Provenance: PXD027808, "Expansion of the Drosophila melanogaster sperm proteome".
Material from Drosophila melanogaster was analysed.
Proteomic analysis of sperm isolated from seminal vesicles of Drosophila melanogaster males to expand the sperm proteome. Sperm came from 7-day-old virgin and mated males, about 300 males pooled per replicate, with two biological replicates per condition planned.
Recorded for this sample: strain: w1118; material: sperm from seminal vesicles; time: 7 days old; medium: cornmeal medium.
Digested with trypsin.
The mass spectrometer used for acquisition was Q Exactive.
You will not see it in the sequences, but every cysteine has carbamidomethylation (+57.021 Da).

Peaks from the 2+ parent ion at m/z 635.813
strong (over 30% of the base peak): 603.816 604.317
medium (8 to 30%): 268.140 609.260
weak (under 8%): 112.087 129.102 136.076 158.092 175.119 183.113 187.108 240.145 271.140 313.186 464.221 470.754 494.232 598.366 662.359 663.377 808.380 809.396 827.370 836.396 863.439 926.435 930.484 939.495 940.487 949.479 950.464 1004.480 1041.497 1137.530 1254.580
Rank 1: (-17.03)-QRPEDQVLM(+15.99)R, 0.99
Modified residues: cyclisation to pyroglutamate on the N-terminus and oxidation on M9; Elemental formula: C52H87N17O18S; Calculated mass: 1269.6136 Da; Intensity explained: 39%; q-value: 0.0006; From protein: Male fertility factor kl5 (kl-5, Q5LJN5); Organism: Drosophila melanogaster; Measured neutral mass: 1269.611 Da; Residues the ladder does not order: Q1-R2, P3-E4, Q6-V7
Identified fragments: imm(R-NH3) 112.087, y(1)-NH3 158.092, y(1) 175.119, a(2) 240.145, b(2) 268.140, b(4) 494.232, y(5)-CH4SO 598.366, precursor-CH4SO++ 603.816, b(5) 609.260, y(5) 662.359, b(7) 836.396, y(8)-CH4SO 939.495, b(8) 949.479